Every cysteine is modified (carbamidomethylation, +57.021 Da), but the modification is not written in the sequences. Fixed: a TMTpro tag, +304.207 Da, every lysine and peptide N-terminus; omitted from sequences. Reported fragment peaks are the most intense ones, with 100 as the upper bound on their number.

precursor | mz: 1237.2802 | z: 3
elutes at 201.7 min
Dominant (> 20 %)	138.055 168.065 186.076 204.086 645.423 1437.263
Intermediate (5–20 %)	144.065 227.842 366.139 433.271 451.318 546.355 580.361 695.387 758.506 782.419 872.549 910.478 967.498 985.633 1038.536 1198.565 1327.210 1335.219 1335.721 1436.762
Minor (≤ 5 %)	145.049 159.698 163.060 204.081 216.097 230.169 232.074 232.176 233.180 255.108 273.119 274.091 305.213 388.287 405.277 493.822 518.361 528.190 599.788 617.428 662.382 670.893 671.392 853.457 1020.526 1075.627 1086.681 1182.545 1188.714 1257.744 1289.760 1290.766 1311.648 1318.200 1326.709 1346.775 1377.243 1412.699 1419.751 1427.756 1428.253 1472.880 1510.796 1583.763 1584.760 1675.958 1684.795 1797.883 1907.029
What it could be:
1) QLVLNLTGNTLCAGGASDEK plus an N-glycan near 1038 Da; its composition is open, taking the precursor as the M+2 isotope peak 0.90
What each peak is: 138.055 HexNAc fragment oxonium; 144.065 HexNAc fragment oxonium; 168.065 HexNAc-2H2O oxonium; 186.076 HexNAc-H2O oxonium; 204.081 internal-CA-CO; 204.086 HexNAc oxonium; 216.097 internal-NT; 232.074 internal-CA; 255.108 internal-TGN-H2O; 273.119 internal-TGN; 305.213 whole tag; 366.139 HexHexNAc oxonium; 405.277 a1; 433.271 b1; 451.318 y1; 518.361 a2; 528.190 Hex2HexNAc oxonium; 546.355 b2; 580.361 y2; 599.788 y9 2+; 617.428 a3; 645.423 b3; 695.387 y3; 758.506 b4; 782.419 y4; 853.457 y5; 872.549 b5; 910.478 y6; 967.498 y7; 985.633 b6; 1020.526 y8-H2O; 1038.536 y8; 1086.681 b7; 1198.565 y9; 1257.744 b9; 1311.648 y10; 1335.219 Y0 2+; 1412.699 y11; 1436.762 Y1 2+; 1583.763 y13; 1584.760 y13 isotope; 1684.795 y14; 1797.883 y15

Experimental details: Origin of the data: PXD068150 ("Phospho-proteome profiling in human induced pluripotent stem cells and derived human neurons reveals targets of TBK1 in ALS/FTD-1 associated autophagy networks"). Taxonomy: Homo sapiens. The sample: method: TMTpro 18-plex, Orbitrap HCD MS2. Cleaved with trypsin. Fragmented using HCD.